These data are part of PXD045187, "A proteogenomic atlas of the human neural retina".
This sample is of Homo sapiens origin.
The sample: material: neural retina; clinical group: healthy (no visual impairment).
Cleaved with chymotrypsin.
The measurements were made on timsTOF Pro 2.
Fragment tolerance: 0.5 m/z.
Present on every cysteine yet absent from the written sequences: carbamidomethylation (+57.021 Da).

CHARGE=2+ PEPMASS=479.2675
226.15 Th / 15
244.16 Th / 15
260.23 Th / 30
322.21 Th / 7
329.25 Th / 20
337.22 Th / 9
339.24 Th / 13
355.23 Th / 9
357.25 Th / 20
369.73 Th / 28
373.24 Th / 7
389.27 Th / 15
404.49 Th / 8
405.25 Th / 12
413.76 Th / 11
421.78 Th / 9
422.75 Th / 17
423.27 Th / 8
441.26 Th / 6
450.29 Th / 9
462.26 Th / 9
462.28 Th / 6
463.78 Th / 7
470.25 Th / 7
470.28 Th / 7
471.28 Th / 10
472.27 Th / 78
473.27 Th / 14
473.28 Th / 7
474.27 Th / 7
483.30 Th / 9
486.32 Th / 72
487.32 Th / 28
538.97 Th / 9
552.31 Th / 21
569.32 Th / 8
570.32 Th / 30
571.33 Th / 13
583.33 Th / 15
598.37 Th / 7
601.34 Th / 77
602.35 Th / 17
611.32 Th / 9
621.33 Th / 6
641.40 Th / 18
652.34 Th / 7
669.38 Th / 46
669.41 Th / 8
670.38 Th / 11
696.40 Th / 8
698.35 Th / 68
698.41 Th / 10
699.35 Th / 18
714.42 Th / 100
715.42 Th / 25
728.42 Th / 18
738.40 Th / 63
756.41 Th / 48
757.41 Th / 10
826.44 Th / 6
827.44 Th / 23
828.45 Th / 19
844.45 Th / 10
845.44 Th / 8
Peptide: DKIDPEKL (prob. 99%)
PTMs: none | Molecular formula: C42H72N10O15 | Mass error: +2.7 ppm | Intensity explained: 54% | Bonds covered: 7 of 7 | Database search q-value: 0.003 | From protein: Acyl carrier protein, mitochondrial (NDUFAB1, O14561) | Observed mass: 956.520 Da | Residues the ladder does not order: none
Ions assigned: 714.42: y6, 472.27: b4, 601.34: y5, 486.32: y4, 698.35: b6, 260.23: y2, 487.32: y4 M+1, 715.42: y6 M+1, 552.31: b5-17, 329.25: a3, 357.25: b3, 602.35: y5 M+1, 389.27: y3, 583.33: y5-18, 244.16: b2, 226.15: b2-18, 473.27: b4 M+1, 339.24: b3-18, 421.78: y7^2, 569.32: b5, 696.40: y6-18, 470.25: precursor-18^2, 826.44: b7